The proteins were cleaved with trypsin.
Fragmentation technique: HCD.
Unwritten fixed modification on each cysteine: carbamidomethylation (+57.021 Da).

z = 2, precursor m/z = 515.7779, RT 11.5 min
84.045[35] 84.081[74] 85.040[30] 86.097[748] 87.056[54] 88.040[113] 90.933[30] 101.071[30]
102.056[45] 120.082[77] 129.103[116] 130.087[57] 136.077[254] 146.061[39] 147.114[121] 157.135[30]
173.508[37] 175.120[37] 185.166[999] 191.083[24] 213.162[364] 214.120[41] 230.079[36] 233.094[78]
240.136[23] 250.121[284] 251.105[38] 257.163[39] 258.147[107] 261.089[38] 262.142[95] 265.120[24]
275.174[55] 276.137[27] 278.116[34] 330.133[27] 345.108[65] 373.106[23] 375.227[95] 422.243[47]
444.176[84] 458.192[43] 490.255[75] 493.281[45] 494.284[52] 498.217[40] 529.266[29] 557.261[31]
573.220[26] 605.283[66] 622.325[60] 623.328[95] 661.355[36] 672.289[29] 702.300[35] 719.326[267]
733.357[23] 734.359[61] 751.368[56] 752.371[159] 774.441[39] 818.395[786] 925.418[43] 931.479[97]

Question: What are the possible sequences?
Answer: VIVNDDLDK
Confidence in the match: very strong
Could also be: none close

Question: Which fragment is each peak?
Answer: 147.114 [y1+]; 262.142 [y2+]; 375.227 [y3+]; 490.255 [y4+]; 605.283 [y5+]; 719.326 [y6+]; 818.395 [y7+]; 931.479 [y8+]; 213.162 [b2+]; 129.103 [y1-H2O+]; 130.087 [y1-NH3+]; 702.300 [y6-NH3+]; 185.166 [a2+]; 214.120 [VN internal]; 230.079 [ND internal]; 345.108 [NDD internal]; 444.176 [VNDD internal]; 458.192 [NDDL internal]; 84.081 [immonium K-NH3]; 86.097 [immonium L/I]; 87.056 [immonium N]; 88.040 [immonium D]
Another precursor seems to contribute: NYEEAFQK/2 at m/z 514.74, with 275.174 [y2+]; 278.116 [b2+]; 422.243 [y3+]; 493.281 [y4+]; 622.325 [y5+]; 751.368 [y6+]